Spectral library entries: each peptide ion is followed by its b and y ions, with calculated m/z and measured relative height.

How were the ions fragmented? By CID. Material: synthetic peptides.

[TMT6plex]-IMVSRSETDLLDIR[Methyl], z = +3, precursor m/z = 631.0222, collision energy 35
302.219 [24] "y2"
516.789 [2] "b7++"
616.336 [11] "y10++"
624.826 [3] "b9++"
643.414 [2] "y5"
681.368 [1] "b10++"
737.910 [2] "b11++"
774.906 [1] "y13++"
795.424 [100] "b12++"
851.966 [1] "b13++"
859.488 [1] "y7"

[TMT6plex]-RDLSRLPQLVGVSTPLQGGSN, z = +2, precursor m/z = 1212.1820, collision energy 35
386.271 [9] "b1"
501.298 [49] "b2"
614.382 [5] "b3"
672.331 [14] "y7"
701.414 [5] "b4"
704.435 [5] "b10++"
732.946 [5] "b11++"
773.379 [5] "y8"
782.480 [9] "b12++"
825.996 [5] "b13++"
857.515 [16] "b5"
860.411 [5] "y9"
861.979 [5] "y17++"
876.520 [7] "b14++"
925.047 [16] "b15++"
959.479 [2] "y10"
970.600 [16] "b6"
981.589 [14] "b16++"
1016.501 [7] "y11"
1045.618 [21] "b17++"
1067.652 [2] "b7"
1074.129 [14] "b18++"
1102.639 [16] "b19++"
1115.569 [9] "y12"
1146.155 [77] "b20++"
1195.711 [100] "b8"
1308.795 [5] "b9"
1407.863 [16] "b10"
1453.765 [9] "y15"
1464.885 [2] "b11"
1563.953 [5] "b12"
1566.849 [2] "y16"
1809.982 [5] "y18"
1923.066 [23] "y19"

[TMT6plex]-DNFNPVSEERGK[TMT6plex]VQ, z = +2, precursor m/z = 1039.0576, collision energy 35
345.197 [6] "b1"
459.240 [4] "b2"
606.308 [5] "b3"
660.424 [6] "y4"
679.385 [6] "y10++"
720.351 [20] "b4"
736.407 [4] "y11++"
809.941 [3] "y12++"
816.525 [11] "y5"
817.404 [7] "b5"
866.963 [100] "y13++"
916.473 [37] "b6"
945.568 [14] "y6"
966.023 [22] "b13++"
1003.505 [3] "b7"
1074.610 [3] "y7"
1132.547 [8] "b8"
1161.642 [9] "y8"
1260.711 [2] "y9"
1261.590 [9] "b9"
1357.764 [21] "y10"
1417.691 [3] "b10"
1471.807 [5] "y11"
1474.712 [1] "b11"
1618.875 [2] "y12"
1732.918 [7] "y13"

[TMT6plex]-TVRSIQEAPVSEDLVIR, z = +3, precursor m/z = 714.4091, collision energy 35
293.697 [2] "b3++"
331.218 [2] "b1"
337.213 [2] "b4++"
387.271 [1] "y3"
393.755 [1] "b5++"
430.286 [2] "b2"
457.785 [6] "b6++"
500.355 [40] "y4"
514.293 [6] "y9++"
522.306 [24] "b7++"
549.811 [2] "y10++"
557.825 [20] "b8++"
606.351 [12] "b9++"
614.333 [1] "y11++"
615.382 [9] "y5"
655.885 [13] "b10++"
673.419 [2] "b4"
678.362 [6] "y12++"
699.401 [7] "b11++"
744.425 [3] "y6"
763.922 [4] "b12++"
786.503 [2] "b5"
821.436 [100] "b13++"
831.457 [17] "y7"
856.471 [3] "y15++"
877.978 [26] "b14++"
906.005 [4] "y16++"
914.562 [2] "b6"
927.512 [17] "b15++"
930.525 [6] "y8"
984.054 [5] "b16++"
1027.578 [29] "y9"
1043.605 [6] "b7"
1098.615 [12] "y10"
1114.642 [10] "b8"
1227.658 [2] "y11"

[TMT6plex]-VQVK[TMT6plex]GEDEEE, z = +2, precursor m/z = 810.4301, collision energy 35
329.239 [10] "b1"
457.297 [20] "b2"
485.826 [6] "b5++"
521.173 [5] "y4"
550.347 [23] "b6++"
556.366 [5] "b3"
582.285 [12] "y8++"
607.861 [100] "b7++"
646.314 [7] "y9++"
650.215 [5] "y5"
672.382 [49] "b8++"
707.237 [3] "y6"
736.904 [53] "b9++"
913.624 [5] "b4"
970.645 [3] "b5"
1064.495 [8] "y7"
1099.688 [5] "b6"
1163.563 [7] "y8"
1214.714 [1] "b7"
1291.621 [12] "y9"
1472.800 [1] "b9"

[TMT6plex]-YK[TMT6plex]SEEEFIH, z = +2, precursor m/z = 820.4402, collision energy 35
269.161 [1] "y2"
416.229 [1] "y3"
483.787 [1] "b4++"
545.272 [1] "y4"
548.308 [3] "b5++"
612.829 [18] "b6++"
624.327 [3] "y8++"
674.314 [11] "y5"
686.363 [71] "b7++"
742.906 [100] "b8++"
750.491 [1] "b2"
803.357 [6] "y6"
837.523 [2] "b3"
890.389 [1] "y7"
966.566 [3] "b4"
1095.609 [4] "b5"
1224.651 [4] "b6"
1247.647 [1] "y8"
1371.720 [10] "b7"
1484.804 [21] "b8"

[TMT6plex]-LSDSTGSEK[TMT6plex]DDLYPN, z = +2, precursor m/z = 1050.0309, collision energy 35
343.254 [2] "b1"
430.286 [1] "b2"
545.313 [11] "b3"
621.288 [2] "y5"
632.345 [1] "b4"
682.377 [1] "b9++"
734.362 [2] "y11++"
739.891 [28] "b10++"
777.878 [3] "y12++"
790.414 [7] "b6"
797.404 [52] "b11++"
835.391 [2] "y13++"
853.946 [37] "b12++"
877.446 [9] "b7"
878.907 [8] "y14++"
935.478 [100] "b13++"
984.004 [13] "b14++"
1006.489 [11] "b8"
1093.573 [1] "y7"
1478.774 [3] "b10"
1554.749 [9] "y12"
1593.801 [2] "b11"
1706.885 [2] "b12"
1869.948 [2] "b13"

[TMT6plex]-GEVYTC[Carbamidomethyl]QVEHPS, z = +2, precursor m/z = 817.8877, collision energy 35
340.162 [3] "y3"
416.234 [4] "b2"
469.204 [2] "y4"
515.303 [5] "b3"
568.273 [1] "y5"
678.366 [8] "b4"
716.840 [100] "b10++"
765.366 [9] "b11++"
779.414 [7] "b5"
856.362 [1] "y7"
939.444 [4] "b6"
957.409 [1] "y8"
1067.503 [12] "b7"
1120.473 [3] "y9"
1166.571 [17] "b8"
1219.541 [2] "y10"
1295.614 [47] "b9"
1432.673 [7] "b10"

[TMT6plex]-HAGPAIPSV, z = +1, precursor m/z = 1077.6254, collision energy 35
367.229 [5] "b1"
438.266 [8] "b2"
495.288 [7] "b3"
663.378 [30] "b5"
711.404 [1] "y8"
776.462 [100] "b6"
960.546 [3] "b8"

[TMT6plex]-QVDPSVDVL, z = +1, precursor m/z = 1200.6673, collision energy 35
358.229 [4] "b1"
457.297 [8] "b2"
572.324 [100] "b3"
629.350 [2] "y6"
669.377 [1] "b4"
756.409 [5] "b5"
855.477 [12] "b6"
970.504 [64] "b7"
1069.573 [40] "b8"